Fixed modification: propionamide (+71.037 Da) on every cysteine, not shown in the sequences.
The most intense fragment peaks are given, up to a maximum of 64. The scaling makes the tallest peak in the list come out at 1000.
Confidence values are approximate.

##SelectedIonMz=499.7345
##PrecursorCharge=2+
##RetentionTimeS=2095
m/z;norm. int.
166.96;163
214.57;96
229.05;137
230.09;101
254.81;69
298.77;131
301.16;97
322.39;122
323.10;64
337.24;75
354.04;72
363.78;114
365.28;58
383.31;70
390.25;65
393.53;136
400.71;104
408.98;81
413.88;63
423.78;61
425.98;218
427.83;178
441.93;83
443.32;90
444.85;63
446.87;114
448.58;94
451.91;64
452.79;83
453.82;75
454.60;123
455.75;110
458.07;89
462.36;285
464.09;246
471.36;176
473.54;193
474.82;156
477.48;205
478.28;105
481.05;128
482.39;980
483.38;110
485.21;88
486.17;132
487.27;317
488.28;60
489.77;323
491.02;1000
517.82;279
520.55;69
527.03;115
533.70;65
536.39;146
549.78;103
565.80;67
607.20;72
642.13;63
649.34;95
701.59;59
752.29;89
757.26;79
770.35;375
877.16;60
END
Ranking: {"NNYELMSK": 0.95}
Modified residues: none; Theoretical neutral mass: 997.4539 Da; Explained intensity: 17%; Backbone bonds with an ion: 3 of 7; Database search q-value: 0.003
Peak identities:
mz,ion
491.02,precursor-18^2
770.35,y6
229.05,b2
607.20,y5
365.28,y3

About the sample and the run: Sample: Desulfovibrio falkowii. Recorded for this sample: strain: G11 (DSM 7057); material: cells; medium: heterotrophic (acetate/H2/CO2/sulphate); time: late exponential phase. Digestion protease: trypsin. Instrument used: LTQ Orbitrap. Fragmentation used: CID. Low-resolution MS/MS; allow 0.5 m/z on fragment masses.